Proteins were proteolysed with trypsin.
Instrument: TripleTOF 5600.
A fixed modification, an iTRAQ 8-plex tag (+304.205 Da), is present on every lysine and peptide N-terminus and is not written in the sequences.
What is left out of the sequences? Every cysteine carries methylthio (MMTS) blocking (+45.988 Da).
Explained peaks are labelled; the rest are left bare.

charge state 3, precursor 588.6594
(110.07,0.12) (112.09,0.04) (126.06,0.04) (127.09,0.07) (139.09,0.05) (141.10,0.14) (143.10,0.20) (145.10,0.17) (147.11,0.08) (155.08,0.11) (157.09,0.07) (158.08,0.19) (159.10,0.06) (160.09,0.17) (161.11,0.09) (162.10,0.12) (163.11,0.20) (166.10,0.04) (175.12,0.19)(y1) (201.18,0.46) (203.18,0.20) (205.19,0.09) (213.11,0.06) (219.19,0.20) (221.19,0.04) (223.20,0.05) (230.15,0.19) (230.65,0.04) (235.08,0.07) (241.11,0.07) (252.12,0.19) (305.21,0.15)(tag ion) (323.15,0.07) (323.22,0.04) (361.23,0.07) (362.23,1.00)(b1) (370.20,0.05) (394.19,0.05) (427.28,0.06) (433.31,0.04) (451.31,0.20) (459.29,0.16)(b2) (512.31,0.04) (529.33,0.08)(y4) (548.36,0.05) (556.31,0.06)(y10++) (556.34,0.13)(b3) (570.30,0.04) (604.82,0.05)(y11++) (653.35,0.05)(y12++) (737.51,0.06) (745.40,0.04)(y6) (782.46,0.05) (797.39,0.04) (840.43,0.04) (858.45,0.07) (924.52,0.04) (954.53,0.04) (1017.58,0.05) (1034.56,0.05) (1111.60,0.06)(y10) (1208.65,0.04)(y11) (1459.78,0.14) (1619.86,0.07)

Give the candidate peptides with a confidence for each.
#1 GPPPPPTASEPTRR (very high, 99%)

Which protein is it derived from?
Transcription elongation regulator 1 (TCERG1, O14776), residues 1082 to 1095.

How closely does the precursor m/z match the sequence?
Calculation gives m/z 588.6617, hence an error of -3.9 ppm.